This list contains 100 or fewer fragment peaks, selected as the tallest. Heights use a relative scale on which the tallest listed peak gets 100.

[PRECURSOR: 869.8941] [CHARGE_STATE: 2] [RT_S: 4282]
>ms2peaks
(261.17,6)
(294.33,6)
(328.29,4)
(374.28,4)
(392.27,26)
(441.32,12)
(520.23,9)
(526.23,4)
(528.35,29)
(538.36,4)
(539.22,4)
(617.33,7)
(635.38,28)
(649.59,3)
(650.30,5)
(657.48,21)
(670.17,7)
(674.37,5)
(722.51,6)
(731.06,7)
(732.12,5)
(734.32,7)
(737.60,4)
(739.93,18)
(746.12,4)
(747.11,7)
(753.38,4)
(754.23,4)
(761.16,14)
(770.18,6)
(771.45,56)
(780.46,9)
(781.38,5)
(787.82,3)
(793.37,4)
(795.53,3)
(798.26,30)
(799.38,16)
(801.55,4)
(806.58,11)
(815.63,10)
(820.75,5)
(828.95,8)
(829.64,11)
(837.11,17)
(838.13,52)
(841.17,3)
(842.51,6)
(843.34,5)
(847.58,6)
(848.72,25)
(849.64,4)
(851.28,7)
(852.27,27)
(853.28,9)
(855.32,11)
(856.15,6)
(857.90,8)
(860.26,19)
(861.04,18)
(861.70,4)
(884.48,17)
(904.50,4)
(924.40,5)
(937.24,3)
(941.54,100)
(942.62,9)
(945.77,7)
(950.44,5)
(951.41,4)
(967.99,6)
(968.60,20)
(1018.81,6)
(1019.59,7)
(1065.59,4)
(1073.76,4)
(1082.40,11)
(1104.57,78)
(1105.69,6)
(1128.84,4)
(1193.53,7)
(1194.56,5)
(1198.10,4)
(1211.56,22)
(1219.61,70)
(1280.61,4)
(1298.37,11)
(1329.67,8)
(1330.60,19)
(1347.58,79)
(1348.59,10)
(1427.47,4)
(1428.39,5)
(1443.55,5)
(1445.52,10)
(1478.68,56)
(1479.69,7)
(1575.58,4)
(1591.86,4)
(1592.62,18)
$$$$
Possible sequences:
  M[Oxidation]LMQDYGLNESFFK 0.99
Monoisotopic mass: 1737.7742 Da
Error: -0.3 ppm
Bond coverage: 13 of 13
Peak assignments: 294.33 -> y2, 441.32 -> y3, 528.35 -> y4, 657.48 -> y5, 771.45 -> y6, 884.48 -> y7, 941.54 -> y8, 1104.57 -> y9, 1219.61 -> y10, 1347.58 -> y11, 674.37 -> y11^2, 1478.68 -> y12, 739.93 -> y12^2, 1591.86 -> y13, 261.17 -> b2, 392.27 -> b3, 520.23 -> b4, 635.38 -> b5, 798.26 -> b6, 855.32 -> b7, 968.60 -> b8, 1082.40 -> b9, 1211.56 -> b10, 1445.52 -> b12, 1592.62 -> b13, 753.38 -> y6-18, 1329.67 -> y11-18, 1330.60 -> y11-17, 374.28 -> b3-18, 617.33 -> b5-18, 780.46 -> b6-18, 950.44 -> b8-18, 1065.59 -> b9-17, 1193.53 -> b10-18, 1280.61 -> b11-18, 799.38 -> b6 M+1, 856.15 -> b7 M+1, 942.62 -> y8 M+1, 1105.69 -> y9 M+1, 1348.59 -> y11 M+1, 1479.69 -> y12 M+1

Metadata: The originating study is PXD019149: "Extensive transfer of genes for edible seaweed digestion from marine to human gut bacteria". In terms of species, the sample is from Bacteroides thetaiotaomicron. Experimental condition: strain: 3731. Peptides were generated by digestion with trypsin. The instrument was LTQ Orbitrap Classic, and the fragmentation method was CID. The fragment scans are low resolution (about ±0.5 m/z).